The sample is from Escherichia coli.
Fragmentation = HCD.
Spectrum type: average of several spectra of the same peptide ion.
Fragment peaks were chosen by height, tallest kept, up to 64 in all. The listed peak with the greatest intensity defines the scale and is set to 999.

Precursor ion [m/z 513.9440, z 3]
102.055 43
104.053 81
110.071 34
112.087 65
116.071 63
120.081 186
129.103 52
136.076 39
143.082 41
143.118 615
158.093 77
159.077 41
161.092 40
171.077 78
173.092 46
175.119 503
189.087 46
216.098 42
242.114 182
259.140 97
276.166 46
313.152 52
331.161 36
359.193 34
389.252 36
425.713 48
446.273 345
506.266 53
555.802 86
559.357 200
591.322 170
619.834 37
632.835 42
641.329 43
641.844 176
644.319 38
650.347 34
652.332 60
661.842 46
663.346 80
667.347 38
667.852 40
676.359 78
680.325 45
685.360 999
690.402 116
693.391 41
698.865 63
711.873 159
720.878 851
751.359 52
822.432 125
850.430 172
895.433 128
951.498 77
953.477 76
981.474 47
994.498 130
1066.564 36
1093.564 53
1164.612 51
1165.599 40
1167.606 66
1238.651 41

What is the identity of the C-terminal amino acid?
R (arginine).

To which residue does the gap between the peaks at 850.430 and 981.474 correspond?
Spacing 131.044 -> methionine (M), residue mass 131.040.

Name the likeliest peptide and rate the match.
VASTAVVAEMLGLTR with a sodium ion in place of a proton (+21.982 Da); the site is not settled (prob. 99%)

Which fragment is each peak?
175.119 y1 +R, 276.166 y2 +T, 389.252 y3 +L, 446.273 y4 +G, 559.357 y5 +L, 690.402 y6 +M, 506.266 y9++ +VAE(na), 555.802 y10++ +V, 591.322 y11++ +A, 641.844 y12++ +T, 685.360 y13++ +S, 720.878 y14++ +A, 359.193 b4, 850.430 b9, 981.474 b10 +M, 158.093 y1-NH3, 259.140 y2-NH3, 895.433 y8-NH3, 994.498 y9-NH3, 1093.564 y10-NH3, 1164.612 y11-NH3, 632.835 y12-H2O++, 676.359 y13-H2O++, 711.873 y14-H2O++, 143.118 a2, 822.432 a9, 953.477 a10, 159.077 AS internal, 161.092 ST-CO internal, 171.077 ST-H2O internal, 173.092 TA internal, 189.087 ST internal, 331.161 ASTA internal, 104.053 M immonium, 112.087 R-NH3 immonium, 1165.599 y11-NH3 M+1